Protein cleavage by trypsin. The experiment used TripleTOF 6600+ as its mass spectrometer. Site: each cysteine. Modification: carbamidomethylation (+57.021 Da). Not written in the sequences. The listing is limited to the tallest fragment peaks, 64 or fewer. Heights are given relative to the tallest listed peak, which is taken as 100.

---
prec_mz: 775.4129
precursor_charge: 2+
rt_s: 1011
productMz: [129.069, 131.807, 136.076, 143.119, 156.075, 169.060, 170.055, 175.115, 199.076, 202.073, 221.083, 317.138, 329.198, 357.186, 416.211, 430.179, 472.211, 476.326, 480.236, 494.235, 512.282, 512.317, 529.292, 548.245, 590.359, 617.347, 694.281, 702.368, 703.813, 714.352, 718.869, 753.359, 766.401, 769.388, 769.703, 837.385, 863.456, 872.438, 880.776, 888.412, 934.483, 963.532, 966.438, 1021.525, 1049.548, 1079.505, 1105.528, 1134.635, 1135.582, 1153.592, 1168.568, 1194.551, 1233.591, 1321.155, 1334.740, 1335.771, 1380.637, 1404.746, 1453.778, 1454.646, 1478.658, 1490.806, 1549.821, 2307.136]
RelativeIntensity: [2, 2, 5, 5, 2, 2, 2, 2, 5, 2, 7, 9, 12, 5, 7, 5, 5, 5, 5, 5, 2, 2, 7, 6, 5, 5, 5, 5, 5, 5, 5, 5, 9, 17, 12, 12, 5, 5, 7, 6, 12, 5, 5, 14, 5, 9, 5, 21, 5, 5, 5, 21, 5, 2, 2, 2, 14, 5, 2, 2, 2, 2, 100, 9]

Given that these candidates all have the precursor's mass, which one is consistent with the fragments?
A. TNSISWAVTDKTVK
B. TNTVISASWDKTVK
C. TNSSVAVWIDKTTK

The answer is TNTVISASWDKTVK, option B.

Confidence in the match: 0.99
Peak labels: 416.211 is b4 | 529.292 is b5 | 590.359 is y5 | 617.347 is y11^2 | 702.368 is b13^2 | 766.401 is prec-18^2 | 863.456 is y7 | 934.483 is y8 | 1021.525 is y9 | 1134.635 is y10 | 1334.740 is y12 | 1549.821 is prec